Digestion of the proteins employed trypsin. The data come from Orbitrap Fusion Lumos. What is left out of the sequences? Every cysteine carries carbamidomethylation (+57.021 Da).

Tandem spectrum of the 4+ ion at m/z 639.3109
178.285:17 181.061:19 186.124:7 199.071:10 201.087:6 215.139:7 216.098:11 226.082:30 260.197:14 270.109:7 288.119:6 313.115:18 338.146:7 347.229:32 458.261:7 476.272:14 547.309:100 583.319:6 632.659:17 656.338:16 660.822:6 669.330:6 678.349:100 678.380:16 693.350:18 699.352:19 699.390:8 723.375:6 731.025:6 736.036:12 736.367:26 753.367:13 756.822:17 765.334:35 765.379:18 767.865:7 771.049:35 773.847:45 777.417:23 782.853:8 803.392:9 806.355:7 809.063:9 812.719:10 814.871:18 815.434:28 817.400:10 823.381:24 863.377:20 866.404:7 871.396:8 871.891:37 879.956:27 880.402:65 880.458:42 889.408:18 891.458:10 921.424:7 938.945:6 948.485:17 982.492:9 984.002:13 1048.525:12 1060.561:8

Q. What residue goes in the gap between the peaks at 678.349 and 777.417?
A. Delta = 99.068; match: valine (V) (residue mass 99.068).

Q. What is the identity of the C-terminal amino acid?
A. The residue is lysine (K).

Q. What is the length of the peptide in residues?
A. Length: 23 residues.

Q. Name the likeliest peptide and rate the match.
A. ENSQEAHEAIRPSDVNVMAESLK
Chance of being right: 0.99
Next best: nothing close

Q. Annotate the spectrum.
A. int. EA (201.087) | a2 (216.098) | b2-H2O (226.082) | y2 (260.197) | int. AES-H2O (270.109) | int. AES (288.119) | b3-H2O (313.115) | int. EAH (338.146) | y3 (347.229) | y4-H2O (458.261) | y4 (476.272) | y5 (547.309) | y17³⁺ (632.659) | y18³⁺ (656.338) | y6 (678.349) | y19³⁺ (699.352) | y13²⁺ (723.375) | y21³⁺ (771.049) | b14-H2O²⁺ (773.847) | y7 (777.417) | b14²⁺ (782.853) | y22³⁺ (809.063) | y15²⁺ (815.434) | b15-H2O²⁺ (823.381) | y16²⁺ (879.956) | b16-H2O²⁺ (880.402) | y16²⁺ M+1 (880.458) | b16²⁺ (889.408) | y8 (891.458) | b17²⁺ (938.945) | y17²⁺ (948.485) | y18²⁺ (984.002) | y19²⁺ (1048.525)